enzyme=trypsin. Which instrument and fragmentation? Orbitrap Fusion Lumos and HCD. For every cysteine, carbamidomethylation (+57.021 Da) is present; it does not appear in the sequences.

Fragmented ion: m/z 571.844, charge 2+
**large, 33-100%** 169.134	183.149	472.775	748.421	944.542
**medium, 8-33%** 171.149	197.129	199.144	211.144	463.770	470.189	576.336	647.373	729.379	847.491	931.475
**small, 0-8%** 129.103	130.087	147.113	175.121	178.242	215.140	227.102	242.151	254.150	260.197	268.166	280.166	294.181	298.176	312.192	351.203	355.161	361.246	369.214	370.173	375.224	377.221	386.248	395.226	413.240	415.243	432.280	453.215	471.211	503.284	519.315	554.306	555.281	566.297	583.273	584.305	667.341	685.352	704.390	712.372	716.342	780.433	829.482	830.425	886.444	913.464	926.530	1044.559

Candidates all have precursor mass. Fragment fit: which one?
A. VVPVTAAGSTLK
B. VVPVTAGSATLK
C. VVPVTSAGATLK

Answer: B
Counting the matched b and y ions gives 10 for A, 12 for B and 10 for C.

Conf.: near certain, 99%
Ions assigned: 129.103 (y(1)-H2O), 130.087 (y(1)-NH3), 147.113 (y(1)), 169.134 (VP-CO internal), 171.149 (a(2)), 197.129 (VP internal), 199.144 (b(2)), 215.140 (TL internal), 260.197 (y(2)), 280.166 (PVT-H2O internal), 298.176 (PVT internal), 361.246 (y(3)), 369.214 (PVTA internal), 415.243 (y(9)-H2O^2), 432.280 (y(4)), 463.770 (y(10)-H2O^2), 472.775 (y(10)^2), 519.315 (y(5)), 576.336 (y(6)), 647.373 (y(7)), 748.421 (y(8)), 829.482 (y(9)-H2O), 847.491 (y(9)), 926.530 (y(10)-H2O), 944.542 (y(10))